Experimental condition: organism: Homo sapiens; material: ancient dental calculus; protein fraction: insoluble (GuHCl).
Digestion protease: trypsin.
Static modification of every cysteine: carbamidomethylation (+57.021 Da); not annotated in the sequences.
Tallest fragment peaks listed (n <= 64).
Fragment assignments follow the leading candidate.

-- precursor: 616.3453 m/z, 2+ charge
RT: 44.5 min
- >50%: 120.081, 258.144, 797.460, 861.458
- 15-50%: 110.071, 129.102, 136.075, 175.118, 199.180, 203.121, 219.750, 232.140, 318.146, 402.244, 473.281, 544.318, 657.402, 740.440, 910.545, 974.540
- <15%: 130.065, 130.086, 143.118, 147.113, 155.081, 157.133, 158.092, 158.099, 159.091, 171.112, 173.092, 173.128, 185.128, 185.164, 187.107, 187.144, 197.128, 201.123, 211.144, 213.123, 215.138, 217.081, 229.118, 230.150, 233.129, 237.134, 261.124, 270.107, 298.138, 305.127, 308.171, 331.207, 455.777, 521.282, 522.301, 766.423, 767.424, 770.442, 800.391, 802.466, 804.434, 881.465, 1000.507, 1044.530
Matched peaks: 797.460: y9-CH4SO, 861.458: y9, 258.144: b3, 544.318: y6, 175.118: y1, 657.402: y7, 473.281: y5, 910.545: y10-CH4SO, 232.140: y2, 974.540: y10, 740.440: y8-CH4SO, 402.244: y4, 318.146: internal IGM(+15.99), 804.434: y8, 331.207: y3, 230.150: a3, 158.092: y1-NH3
Candidate sequences:
1. SGIIGM(+15.99)LAAAVGR (prob. 0.99)
Modifications: oxidation on M6
Molecular formula: C52H94N16O16S
Theoretical neutral mass: 1230.6754 Da
Precursor error: +0.5 ppm
Explained intensity: 51%
Bond coverage: 10 of 12
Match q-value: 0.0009
Measured neutral mass: 1230.676 Da
Order not fixed by the main ion series: S1-I3